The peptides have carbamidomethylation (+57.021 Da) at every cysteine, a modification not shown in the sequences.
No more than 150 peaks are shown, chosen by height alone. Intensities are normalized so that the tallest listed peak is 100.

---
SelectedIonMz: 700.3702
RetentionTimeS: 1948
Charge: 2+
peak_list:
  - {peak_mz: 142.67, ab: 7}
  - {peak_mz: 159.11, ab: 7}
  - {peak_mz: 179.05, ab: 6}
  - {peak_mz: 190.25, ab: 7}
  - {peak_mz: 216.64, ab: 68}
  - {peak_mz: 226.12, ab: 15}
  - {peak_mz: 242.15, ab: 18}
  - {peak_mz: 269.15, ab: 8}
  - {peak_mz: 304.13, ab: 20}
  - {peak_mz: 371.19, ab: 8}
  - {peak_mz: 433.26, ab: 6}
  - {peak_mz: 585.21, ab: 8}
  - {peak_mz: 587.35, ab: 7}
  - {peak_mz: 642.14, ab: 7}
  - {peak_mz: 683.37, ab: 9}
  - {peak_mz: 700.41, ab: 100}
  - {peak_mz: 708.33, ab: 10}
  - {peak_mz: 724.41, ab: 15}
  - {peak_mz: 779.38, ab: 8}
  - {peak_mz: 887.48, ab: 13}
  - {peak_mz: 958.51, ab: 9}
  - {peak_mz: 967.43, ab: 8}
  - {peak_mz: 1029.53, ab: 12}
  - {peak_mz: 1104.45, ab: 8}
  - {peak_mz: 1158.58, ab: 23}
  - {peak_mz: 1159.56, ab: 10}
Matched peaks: 587.35 y5; 724.41 y6 +H; 887.48 y7 +Y; 958.51 y8 +A; 1029.53 y9 +A; 1158.58 y10 +E; 242.15 b2 +LQ; 371.19 b3 +E
Candidate: LQEAAYHELVAR, confident
PTMs: none
Molecular formula: C62H98N18O19
Calculated monoisotopic mass: 1398.7256 Da
Error: +0.2 ppm
Matched intensity: 25%
From protein: Rho GTPase-activating protein 36 (ARHGAP36, A7MB27)
Location: 45-56
Taxon: Bos taurus
Measured neutral mass: 1398.726 Da
Order not shown by the fragments: L1-Q2, E8-R12

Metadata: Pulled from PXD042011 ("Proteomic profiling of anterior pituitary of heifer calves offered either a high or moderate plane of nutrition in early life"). Source species: Bos taurus. Conditions of this sample: material: anterior pituitary; time: 21 weeks of age. Digestion was done with trypsin. MS instrument: Q Exactive HF | fragmentation: HCD.